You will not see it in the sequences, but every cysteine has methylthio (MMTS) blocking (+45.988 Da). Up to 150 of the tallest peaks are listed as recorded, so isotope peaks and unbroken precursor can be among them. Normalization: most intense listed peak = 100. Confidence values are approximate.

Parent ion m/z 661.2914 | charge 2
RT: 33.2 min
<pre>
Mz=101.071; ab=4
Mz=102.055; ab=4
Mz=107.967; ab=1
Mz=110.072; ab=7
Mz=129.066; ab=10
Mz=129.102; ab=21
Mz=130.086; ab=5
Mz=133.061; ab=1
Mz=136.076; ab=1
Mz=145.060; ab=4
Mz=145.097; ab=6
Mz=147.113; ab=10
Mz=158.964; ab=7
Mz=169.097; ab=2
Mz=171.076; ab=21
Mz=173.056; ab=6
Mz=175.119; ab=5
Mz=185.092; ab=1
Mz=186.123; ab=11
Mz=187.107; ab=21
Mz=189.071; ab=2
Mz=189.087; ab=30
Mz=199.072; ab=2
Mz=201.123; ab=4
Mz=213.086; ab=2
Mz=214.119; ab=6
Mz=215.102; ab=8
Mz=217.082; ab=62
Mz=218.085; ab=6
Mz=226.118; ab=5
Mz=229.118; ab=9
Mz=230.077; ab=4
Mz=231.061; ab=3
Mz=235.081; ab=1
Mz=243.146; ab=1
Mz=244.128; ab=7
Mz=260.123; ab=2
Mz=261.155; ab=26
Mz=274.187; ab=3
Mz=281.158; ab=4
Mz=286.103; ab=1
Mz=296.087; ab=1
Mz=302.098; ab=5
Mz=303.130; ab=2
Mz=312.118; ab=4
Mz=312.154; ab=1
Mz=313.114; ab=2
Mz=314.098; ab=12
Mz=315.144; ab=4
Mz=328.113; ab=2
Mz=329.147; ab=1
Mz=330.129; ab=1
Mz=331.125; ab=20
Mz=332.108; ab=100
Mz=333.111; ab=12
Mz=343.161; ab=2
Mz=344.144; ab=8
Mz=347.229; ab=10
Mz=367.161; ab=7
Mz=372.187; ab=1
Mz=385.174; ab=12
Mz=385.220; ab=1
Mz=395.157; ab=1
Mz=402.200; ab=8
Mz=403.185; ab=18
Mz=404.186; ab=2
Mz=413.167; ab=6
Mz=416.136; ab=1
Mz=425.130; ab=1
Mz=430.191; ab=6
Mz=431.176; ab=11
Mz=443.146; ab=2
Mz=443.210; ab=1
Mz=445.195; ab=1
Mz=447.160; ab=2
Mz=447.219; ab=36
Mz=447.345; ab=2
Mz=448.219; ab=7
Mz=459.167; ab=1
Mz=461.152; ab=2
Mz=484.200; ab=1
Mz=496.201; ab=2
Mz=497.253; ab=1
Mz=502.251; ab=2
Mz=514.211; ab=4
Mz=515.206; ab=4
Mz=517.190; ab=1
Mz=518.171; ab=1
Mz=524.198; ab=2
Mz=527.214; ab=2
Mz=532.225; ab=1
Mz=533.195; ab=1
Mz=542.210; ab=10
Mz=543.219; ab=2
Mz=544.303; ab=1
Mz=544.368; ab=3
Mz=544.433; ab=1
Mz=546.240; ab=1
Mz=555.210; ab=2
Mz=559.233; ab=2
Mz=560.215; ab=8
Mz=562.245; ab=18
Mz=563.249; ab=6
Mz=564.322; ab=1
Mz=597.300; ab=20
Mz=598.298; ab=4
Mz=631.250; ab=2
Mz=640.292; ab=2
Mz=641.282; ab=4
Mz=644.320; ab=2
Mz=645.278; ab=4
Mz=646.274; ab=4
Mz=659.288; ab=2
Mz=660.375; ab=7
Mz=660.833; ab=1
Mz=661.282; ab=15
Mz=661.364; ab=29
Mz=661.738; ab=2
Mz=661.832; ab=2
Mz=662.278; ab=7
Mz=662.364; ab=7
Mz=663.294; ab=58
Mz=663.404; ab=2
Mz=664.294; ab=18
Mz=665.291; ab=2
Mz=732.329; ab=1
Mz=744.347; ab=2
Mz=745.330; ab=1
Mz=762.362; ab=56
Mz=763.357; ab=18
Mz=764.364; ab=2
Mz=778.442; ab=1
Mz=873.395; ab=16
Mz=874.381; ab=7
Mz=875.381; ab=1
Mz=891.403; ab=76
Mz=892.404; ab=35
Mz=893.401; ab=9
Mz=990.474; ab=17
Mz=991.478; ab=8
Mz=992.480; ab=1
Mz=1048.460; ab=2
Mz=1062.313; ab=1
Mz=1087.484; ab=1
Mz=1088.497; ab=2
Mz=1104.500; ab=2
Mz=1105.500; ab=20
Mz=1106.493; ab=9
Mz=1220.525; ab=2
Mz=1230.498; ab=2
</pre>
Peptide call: TDN[+0.9840]VEVTDGENK
Chance of being right: 0.99
Mods: deamidation on N3 | Theoretical neutral mass: 1320.5681 Da | Error: +0.1 ppm | Matched intensity: 67% | Bond coverage: 10 of 11 | Protein's organism: Homo sapiens | Measured neutral mass: 1320.568 Da | Order not shown by the fragments: G9-E10
Fragment matches: imm(E) = 102.06, y1-H2O = 129.10, y1-NH3 = 130.09, int DG-CO = 145.06, y1 = 147.11, int DG = 173.06, int N[+0.9840]V-CO = 187.11, a2 = 189.09, b2-H2O = 199.07, int VT = 201.12, int N[+0.9840]V = 215.10, b2 = 217.08, b2 iso1 = 218.09, int VE = 229.12, int DN[+0.9840] = 231.06, y2-H2O = 243.15, y2-NH3 = 244.13, y2 = 261.16, int DGE = 302.10, b3-H2O = 314.10, int DN[+0.9840]V = 330.13, b3 = 332.11, b3 iso1 = 333.11, int N[+0.9840]VE = 344.14, y3-H2O = 372.19, b4-H2O = 413.17, y4-NH3 = 430.19, b4 = 431.18, int N[+0.9840]VEV = 443.21, int EVTD = 445.20, y4 = 447.22, y4 iso1 = 448.22, a5 = 532.23, b5-H2O = 542.21, b5 = 560.22, y5 = 562.25, y5 iso1 = 563.25, b6-H2O = 641.28, y6-H2O = 645.28, b6 = 659.29, y6 = 663.29, y6 iso1 = 664.29, y6 iso2 = 665.29, y7-H2O = 744.35, y7-NH3 = 745.33, y7 = 762.36, y8-H2O = 873.40, y8-NH3 = 874.38, y8-NH3 iso1 = 875.38, y8 = 891.40, y8 iso1 = 892.40, y8 iso2 = 893.40, y9 = 990.47, y9 iso1 = 991.48, y9 iso2 = 992.48, y10-H2O = 1087.48, y10 = 1105.50, y11 = 1220.53

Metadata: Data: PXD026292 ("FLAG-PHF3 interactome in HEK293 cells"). The biological source of the sample is Homo sapiens. The study identifies PHF3 as a reader of the phosphorylated RNA polymerase II C-terminal domain and a regulator of transcription and mRNA stability. This dataset maps the PHF3 interactome: FLAG-tagged PHF3 was transiently expressed in HEK293T cells and immunoprecipitated with anti-FLAG beads, with empty-vector immunoprecipitations as controls, across several independent experiments. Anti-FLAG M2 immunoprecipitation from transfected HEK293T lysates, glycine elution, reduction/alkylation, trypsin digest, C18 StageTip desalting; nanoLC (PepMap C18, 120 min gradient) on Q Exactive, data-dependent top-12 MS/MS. Recorded for this sample: strain: HEK293T; material: cells (anti-FLAG immunoprecipitate); time: 48 h after transfection. Proteolysis was carried out with trypsin. Note that the data were acquired on Q Exactive with HCD fragmentation.